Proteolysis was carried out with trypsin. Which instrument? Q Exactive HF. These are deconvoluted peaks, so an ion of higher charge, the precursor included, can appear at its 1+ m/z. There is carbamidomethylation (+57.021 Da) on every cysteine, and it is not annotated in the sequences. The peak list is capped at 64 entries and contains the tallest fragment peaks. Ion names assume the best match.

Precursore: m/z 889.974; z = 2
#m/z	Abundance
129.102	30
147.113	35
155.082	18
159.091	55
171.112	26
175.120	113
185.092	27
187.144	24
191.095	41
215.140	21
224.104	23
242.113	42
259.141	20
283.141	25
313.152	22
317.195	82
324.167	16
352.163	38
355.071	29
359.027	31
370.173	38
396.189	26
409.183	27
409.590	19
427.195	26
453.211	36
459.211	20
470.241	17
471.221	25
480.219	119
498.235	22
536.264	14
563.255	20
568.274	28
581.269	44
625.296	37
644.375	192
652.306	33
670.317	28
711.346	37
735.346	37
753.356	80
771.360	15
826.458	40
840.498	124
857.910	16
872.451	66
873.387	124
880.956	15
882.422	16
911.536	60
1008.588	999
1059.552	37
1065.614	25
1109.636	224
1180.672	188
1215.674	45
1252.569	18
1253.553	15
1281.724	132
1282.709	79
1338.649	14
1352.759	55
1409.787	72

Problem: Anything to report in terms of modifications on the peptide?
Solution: No, nothing to report.

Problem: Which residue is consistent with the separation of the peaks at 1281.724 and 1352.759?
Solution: Between the peaks lies a gap of 71.035, matching alanine (A), for which the residue mass is 71.037.

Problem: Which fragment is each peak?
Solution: y(1) +R (175.120) | y(6) (644.375) | y(8) +PV (840.498) | y(9) +A (911.536) | y(10) +P (1008.588) | y(11) +T (1109.636) | y(12) +A (1180.672) | y(13) +T (1281.724) | y(14) +A (1352.759) | y(15) +G (1409.787) | b(4) (283.141) | b(5) +S (370.173) | b(6) +G (427.195) | b(7) +A (498.235) | b(9) +TA (670.317) | b(10) +T (771.360) | b(5)-H2O (352.163) | b(6)-H2O (409.183) | b(7)-H2O (480.219) | b(8)-H2O (581.269) | b(9)-H2O (652.306) | b(10)-H2O (753.356) | a(7) (470.241) | int. GP (155.082) | int. PS (185.092) | int. TL-CO (187.144) | int. TL (215.140) | int. GPS-H2O (224.104) | int. GPS (242.113) | int. AGPS (313.152)

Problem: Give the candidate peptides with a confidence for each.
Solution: GAGPSGATATPAPVPSATLR
ID confidence: 0.99